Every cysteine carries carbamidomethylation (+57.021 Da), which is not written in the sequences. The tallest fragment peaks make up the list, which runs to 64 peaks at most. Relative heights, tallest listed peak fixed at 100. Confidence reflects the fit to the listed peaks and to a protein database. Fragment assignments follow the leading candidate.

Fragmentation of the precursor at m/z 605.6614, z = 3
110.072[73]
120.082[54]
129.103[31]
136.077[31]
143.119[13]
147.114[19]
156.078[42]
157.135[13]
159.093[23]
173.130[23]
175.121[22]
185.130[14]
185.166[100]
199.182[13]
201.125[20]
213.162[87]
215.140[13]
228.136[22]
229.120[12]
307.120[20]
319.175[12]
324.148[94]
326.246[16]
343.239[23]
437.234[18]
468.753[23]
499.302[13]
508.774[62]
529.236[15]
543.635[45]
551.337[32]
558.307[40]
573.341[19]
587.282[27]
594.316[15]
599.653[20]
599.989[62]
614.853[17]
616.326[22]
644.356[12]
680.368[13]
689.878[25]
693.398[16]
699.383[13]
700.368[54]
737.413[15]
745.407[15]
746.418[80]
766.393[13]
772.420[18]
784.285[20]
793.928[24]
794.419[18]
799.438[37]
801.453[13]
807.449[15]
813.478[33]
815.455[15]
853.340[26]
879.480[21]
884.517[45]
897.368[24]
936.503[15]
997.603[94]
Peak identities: 185.166 [internal VL-CO] | 324.148 [b2] | 213.162 [internal VL] | 746.418 [y14++] | 110.072 [imm(H)] | 599.989 [prec-NH3+++] | 508.774 [b8++] | 700.368 [y7] | 543.635 [y15+++] | 156.078 [y1] | 558.307 [b9++] | 799.438 [y8] | 587.282 [y6] | 689.878 [y13++] | 159.093 [imm(W)] | 468.753 [y9++] | 879.480 [b7] | 599.653 [prec-H2O+++] | 201.125 [internal ID-CO] | 437.234 [b3] | 614.853 [b10++] | 737.413 [y14-H2O++] | 936.503 [y9] | 215.140 [internal TI] | 766.393 [b6] | 229.120 [internal ID]
Ranking: {"WHIDTILHVLTTAGTH": "99%"}
Modifications: none | Chemical formula: C83H127N23O23 | Error: +8.2 ppm | Explained intensity: 55% | Taxon: Homo sapiens | Neutral mass: 1813.962 Da

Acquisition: The sample was sourced from Homo sapiens. The method of fragmentation was HCD.